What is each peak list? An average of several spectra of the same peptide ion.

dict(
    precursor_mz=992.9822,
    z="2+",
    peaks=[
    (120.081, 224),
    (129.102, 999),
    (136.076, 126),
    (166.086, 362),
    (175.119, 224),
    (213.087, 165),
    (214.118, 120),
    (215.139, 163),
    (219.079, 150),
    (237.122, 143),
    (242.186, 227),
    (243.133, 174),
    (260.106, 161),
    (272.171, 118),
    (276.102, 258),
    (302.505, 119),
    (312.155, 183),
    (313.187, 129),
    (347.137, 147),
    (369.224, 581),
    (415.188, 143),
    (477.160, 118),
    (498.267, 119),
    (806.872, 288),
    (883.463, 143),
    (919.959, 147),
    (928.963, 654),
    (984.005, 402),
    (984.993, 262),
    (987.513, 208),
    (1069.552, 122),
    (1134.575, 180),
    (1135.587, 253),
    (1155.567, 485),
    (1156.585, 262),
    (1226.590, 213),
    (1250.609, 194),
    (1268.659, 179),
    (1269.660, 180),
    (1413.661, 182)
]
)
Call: PSETSSQISNATNGIEPPR - probable
Elemental formula: C81H133N25O33
Theoretical neutral mass: 1983.9498 Da
Explained intensity: 24%
Bond coverage: 7 of 18
Protein match: Ribonucleoside-diphosphate reductase 1 subunit alpha (nrdA, P00452)
Position in protein: 621-639
Fragment assignments: 369.224 y_3, 1155.567 y_11, 1156.585 y_11 isotope, 175.119 y_1, 1269.660 y_12 isotope, 1268.659 y_12, 883.463 y_8, 498.267 y_4, 272.171 y_2

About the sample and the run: Origin (species): Escherichia coli. MS2 fragmentation method: HCD.